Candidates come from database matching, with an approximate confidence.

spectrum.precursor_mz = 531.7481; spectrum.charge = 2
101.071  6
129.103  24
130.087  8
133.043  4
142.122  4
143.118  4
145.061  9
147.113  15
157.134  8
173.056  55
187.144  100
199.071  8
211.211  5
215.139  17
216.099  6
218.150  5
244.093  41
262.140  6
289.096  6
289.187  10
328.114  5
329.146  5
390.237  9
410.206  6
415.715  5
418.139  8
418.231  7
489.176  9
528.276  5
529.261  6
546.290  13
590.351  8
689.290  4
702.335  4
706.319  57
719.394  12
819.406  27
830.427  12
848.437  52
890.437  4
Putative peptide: DGALC(+57.02)QEAAK
Confidence: near certain, 99%
Molecular formula: C42H71N13O17S; Monoisotopic mass: 1061.4812 Da; Precursor error: +0.5 ppm; Matched intensity: 57%; Bond coverage: 8 of 9; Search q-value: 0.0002; Source protein: Dihydroorotate dehydrogenase B (NAD(+)), catalytic subunit (pyrD2, Q181U4); Residues: 27-36; Protein's organism: Clostridioides difficile; Order not fixed by the main ion series: D1-G2
Labelled peaks: y6 at 706.319 | b2 at 173.056 | b3 at 244.093 | y7 at 819.406 | y1-H2O at 129.103 | y1 at 147.113 | y5 at 546.290 | y3 at 289.187 | a2 at 145.061 | internal C(+57.02)QEA at 489.176 | internal C(+57.02)QE at 418.139 | y1-NH3 at 130.087 | y4 at 418.231 | a3 at 216.099 | y7++ at 410.206 | internal C(+57.02)Q at 289.096 | imm(Q) at 101.071 | y5-NH3 at 529.261 | y2 at 218.150 | internal QEA at 329.146 | y5-H2O at 528.276 | y6-NH3 at 689.290 | y8 at 890.437 | imm(C(cam)) at 133.043
Probably mixed in: TIEESIKDK [z=2] - b2 at 215.139 | y2 at 262.140 | y3 at 390.237 | y5 at 590.351 | y6 at 719.394 | y7 at 848.437

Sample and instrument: Organism: Clostridioides difficile 630. Sample conditions: strain: 630; material: spores; extract: total spore proteins, urea 8 M. Proteins were subjected to digestion with trypsin. Instrument: Q Exactive HF, HCD.